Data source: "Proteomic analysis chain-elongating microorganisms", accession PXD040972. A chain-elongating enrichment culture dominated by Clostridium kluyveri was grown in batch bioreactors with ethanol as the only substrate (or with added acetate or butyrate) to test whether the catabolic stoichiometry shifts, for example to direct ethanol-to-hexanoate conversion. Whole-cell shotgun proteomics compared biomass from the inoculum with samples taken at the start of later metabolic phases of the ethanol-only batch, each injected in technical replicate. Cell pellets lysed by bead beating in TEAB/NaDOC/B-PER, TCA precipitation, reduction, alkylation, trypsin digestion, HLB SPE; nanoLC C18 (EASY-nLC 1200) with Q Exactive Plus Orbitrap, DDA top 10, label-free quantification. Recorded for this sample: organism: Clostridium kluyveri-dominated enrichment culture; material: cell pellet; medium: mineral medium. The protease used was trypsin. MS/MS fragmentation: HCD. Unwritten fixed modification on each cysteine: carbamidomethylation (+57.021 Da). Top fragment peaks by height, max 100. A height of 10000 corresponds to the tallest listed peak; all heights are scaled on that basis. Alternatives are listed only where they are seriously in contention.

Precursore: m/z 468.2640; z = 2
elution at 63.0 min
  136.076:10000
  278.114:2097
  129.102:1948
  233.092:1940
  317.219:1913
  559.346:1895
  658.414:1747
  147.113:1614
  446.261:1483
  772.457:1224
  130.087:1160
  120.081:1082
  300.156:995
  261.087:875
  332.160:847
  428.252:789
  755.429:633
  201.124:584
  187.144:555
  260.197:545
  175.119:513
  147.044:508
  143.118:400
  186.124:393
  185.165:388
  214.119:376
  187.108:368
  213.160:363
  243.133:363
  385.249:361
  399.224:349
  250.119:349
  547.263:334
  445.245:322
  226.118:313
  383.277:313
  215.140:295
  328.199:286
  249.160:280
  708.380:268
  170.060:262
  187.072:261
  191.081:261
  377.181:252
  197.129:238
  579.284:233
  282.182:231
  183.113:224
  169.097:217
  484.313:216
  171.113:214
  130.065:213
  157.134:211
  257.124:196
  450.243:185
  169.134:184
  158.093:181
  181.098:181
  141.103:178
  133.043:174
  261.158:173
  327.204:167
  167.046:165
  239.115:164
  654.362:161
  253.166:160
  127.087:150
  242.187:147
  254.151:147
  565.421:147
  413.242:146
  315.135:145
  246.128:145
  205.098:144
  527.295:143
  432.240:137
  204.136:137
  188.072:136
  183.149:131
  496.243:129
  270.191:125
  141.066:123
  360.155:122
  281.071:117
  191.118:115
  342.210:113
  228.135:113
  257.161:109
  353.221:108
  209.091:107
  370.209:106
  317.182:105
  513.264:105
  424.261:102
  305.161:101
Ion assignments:
  129.102 y1-H2O
  130.087 y1-NH3
  136.076 imm(Y)
  143.118 int. GL-CO
  147.113 y1
  171.113 int. GL
  185.165 int. VL-CO
  186.124 int. NV-CO
  187.072 int. EG
  213.160 int. VL
  214.119 int. NV
  215.140 int. LE-CO
  242.187 y2-H2O
  243.133 int. LE
  250.119 a2
  260.197 y2
  261.087 b2-NH3
  278.114 b2
  300.156 int. LEG
  317.219 y3
  327.204 int. NVL
  360.155 b3-NH3
  377.181 b3
  399.224 int. VLEG
  413.242 int. LEGL
  428.252 y4-H2O
  446.261 y4
  559.346 y5
  658.414 y6
  755.429 y7-NH3
  772.457 y7
Suggested sequence: YNVLEGLK - very high, 99%
PTMs: none
Theoretical neutral mass: 934.5124 Da
Mass error: +1.1 ppm
Explained intensity: 67%
Backbone bonds with an ion: 7 of 7
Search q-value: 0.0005
Observed mass: 934.513 Da